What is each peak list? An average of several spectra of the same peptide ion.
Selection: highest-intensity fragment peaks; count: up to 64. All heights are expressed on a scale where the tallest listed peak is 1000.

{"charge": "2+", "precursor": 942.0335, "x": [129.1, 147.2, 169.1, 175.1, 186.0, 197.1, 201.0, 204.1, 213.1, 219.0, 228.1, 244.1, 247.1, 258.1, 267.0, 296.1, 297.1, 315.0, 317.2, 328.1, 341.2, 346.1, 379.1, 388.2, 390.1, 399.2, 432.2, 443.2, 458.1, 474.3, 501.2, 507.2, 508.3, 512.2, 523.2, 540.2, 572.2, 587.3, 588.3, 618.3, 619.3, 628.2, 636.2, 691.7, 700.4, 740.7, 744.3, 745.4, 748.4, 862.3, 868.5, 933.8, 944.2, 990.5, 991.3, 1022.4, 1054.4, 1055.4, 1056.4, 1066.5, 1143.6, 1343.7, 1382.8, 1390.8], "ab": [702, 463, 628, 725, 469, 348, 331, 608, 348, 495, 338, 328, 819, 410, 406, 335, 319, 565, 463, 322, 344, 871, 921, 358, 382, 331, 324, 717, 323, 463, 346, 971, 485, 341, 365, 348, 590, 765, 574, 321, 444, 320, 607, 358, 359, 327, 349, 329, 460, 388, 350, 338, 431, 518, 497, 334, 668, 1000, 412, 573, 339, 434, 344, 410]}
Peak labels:
147.2 y1+ +K
204.1 y2+ +G
317.2 y3+ +L
388.2 y4+ +A
501.2 y5+ +L
744.3 y8+ +GGE
1143.6 y13+
1343.7 y15+ +AE
186.0 b2+ +KG
540.2 b5+ +QIL
868.5 b9+
1382.8 b15+
129.1 y1-H2O+
296.1 b3-H2O+
Candidate sequences:
1) KGQILAEGAATVGGELALGK | 99%
PTMs: none | Molecular formula: C82H143N23O27 | Matched intensity: 20% | Backbone bonds with an ion: 10 of 19 | Organism: Zea mays | Order not fixed by the main ion series: K1-G2, Q3-L5, A6-E7, G8-A9, A10-V12, G13-E15

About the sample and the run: Sample: Zea mays. Peptide fragmentation: HCD. Fragment m/z values are accurate only to about 0.5.